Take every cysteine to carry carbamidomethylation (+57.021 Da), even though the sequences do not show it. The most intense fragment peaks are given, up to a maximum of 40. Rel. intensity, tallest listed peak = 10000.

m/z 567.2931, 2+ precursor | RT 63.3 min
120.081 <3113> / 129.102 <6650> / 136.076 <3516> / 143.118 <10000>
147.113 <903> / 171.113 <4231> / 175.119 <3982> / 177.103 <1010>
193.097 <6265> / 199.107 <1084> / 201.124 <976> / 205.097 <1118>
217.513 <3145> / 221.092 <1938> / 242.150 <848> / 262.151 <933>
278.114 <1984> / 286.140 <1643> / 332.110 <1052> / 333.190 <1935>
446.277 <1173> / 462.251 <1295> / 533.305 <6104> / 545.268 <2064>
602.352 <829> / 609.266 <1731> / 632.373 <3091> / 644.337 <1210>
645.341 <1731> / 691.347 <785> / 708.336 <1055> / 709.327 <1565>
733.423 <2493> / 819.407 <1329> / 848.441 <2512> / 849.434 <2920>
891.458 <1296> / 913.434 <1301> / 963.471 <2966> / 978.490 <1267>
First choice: GLDDTVSIASR
Conf.: 99%
Alternatives: none found
Mods: none | Theoretical neutral mass: 1132.5724 Da | Precursor mass error: -0.7 ppm | Intensity explained: 45% | Protein match: Msx2-interacting protein (SPEN, Q96T58) | Position in protein: 90-100 | Stretches of unproven order: G1-L2
Peak assignments: 143.118 is a2 | 533.305 is y5 | 171.113 is b2 | 175.119 is y1 | 632.373 is y6 | 963.471 is y9 | 848.441 is y8 | 733.423 is y7 | 333.190 is y3 | 286.140 is b3 | 446.277 is y4 | 332.110 is internal DDT | 201.124 is internal TV | 262.151 is y2

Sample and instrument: Species of origin: Homo sapiens. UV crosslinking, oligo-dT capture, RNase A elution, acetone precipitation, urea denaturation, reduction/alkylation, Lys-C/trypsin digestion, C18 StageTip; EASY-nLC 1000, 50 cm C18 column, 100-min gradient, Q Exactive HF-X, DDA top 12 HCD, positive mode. Experimental condition: material: CD4+ T helper cells (TH0 culture); treatment: UV crosslinking; extract: oligo-dT RNA interactome capture eluate, RNase treated. For digestion, trypsin was used. How were the ions fragmented? By HCD.